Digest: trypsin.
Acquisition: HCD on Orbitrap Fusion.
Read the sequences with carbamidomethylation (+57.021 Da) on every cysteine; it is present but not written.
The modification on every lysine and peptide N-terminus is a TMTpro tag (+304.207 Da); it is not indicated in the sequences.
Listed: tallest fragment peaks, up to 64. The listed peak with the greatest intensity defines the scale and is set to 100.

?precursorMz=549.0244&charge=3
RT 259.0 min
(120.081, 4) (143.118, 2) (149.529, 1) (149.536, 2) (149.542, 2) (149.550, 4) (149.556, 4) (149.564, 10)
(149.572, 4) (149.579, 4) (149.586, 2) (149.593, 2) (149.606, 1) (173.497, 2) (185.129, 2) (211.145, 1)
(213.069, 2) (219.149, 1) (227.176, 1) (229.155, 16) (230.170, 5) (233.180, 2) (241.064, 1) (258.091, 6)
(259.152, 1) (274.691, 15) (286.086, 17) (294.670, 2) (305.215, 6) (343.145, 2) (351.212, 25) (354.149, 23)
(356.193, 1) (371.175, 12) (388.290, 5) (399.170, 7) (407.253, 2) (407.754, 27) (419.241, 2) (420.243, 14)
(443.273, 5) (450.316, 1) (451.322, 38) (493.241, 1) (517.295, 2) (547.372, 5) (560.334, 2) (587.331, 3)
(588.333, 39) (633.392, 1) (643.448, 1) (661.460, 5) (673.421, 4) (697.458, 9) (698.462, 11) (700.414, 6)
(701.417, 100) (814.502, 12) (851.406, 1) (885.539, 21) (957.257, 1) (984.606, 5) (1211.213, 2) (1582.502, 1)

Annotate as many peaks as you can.
ion	m/z
y_1	451.322
y_2++	274.691
y_3	661.460
b_1	420.243
b_2	517.295
b_3	588.333
b_4	701.417
b_5	814.502
b_6	885.539
b_7	984.606
y_3-H2O	643.448
a_3	560.334
a_4	673.421
AL internal	185.129
IP internal	211.145
LL internal	227.176
cleaved tag	305.215

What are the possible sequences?
1. DPALLAVIPK - confident, 99%

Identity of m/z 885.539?
Ion: b_6. m/z: 885.539. Corresponds to the first 6 residues (DPALLA), charge 1+.